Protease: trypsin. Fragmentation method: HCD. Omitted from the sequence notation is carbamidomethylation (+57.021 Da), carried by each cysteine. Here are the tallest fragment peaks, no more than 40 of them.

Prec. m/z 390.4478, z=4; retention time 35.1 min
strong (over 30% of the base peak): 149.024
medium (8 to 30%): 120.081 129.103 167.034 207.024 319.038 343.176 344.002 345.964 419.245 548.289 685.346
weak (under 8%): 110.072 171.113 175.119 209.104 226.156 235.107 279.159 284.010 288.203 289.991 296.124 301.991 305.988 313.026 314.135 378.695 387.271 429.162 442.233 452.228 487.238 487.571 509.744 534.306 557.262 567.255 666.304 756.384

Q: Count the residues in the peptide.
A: A total of 13 residues.

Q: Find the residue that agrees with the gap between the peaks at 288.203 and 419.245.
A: The two peaks differ by 131.042; this matches methionine (M), residue mass 131.040.

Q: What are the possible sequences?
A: VKPTDDFAHEMIR
Confidence: high, 99%

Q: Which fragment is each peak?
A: immonium H (110.07); immonium F (120.08); y1 (175.12); y2 (288.20); int PTD-H2O (296.12); int PTD (314.14); y5++ (343.18); y6++ (378.70); y3 (419.25); int PTDD (429.16); int KPTD (442.23); y7++ (452.23); y12+++ (487.24); y12+++ isotope (487.57); y8++ (509.74); y4 (548.29); y9++ (567.26); y11++ (666.30); y5 (685.35); y6 (756.38)

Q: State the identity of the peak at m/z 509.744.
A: For m/z 509.744, the assignment is y8++: the last 8 residues (DFAHEMIR), charge 2+.

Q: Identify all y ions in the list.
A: y1, y2, y3, y4, y5, y6, y7, y8, y9, y11 and y12.

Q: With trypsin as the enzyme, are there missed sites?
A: Missed sites: 0.